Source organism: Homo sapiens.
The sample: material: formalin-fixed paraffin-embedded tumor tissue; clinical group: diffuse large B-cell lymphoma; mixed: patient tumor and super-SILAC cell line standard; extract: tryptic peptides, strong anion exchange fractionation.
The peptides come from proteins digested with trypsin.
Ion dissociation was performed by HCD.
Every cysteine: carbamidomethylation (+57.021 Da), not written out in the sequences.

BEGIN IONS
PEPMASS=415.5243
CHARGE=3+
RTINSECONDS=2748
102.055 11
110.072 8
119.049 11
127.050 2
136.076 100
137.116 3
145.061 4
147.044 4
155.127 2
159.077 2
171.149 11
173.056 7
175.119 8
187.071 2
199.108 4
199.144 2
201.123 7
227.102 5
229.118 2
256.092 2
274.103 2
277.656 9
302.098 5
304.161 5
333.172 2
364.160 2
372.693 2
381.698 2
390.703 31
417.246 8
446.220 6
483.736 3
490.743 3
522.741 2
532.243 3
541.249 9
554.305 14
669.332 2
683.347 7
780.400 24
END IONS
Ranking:
1. YN(+0.98)GEPEHIER	very high
Mods: deamidation on N2 | Chemical formula: C53H77N15O20 | Matched intensity: 84% | Residues whose order the peaks leave open: G3-E4
Matched peaks: 136.076 [immonium Y], 390.703 [y6^2+], 780.400 [y6], 554.305 [y4], 102.055 [immonium E], 277.656 [y4^2+], 541.249 [y9^2+], 110.072 [immonium H], 175.119 [y1], 417.246 [y3], 173.056 [N(+0.98)G internal], 683.347 [y5], 446.220 [y7-H2O^2+], 304.161 [y2], 227.102 [EP internal], 302.098 [N(+0.98)GE internal], 145.061 [N(+0.98)G-CO internal], 199.108 [EP-CO internal], 532.243 [y9-H2O^2+], 483.736 [y8^2+], 159.077 [GE-CO internal], 187.071 [GE internal], 364.160 [PEH internal], 381.698 [y6-H2O^2+], 333.172 [y5-H2O^2+]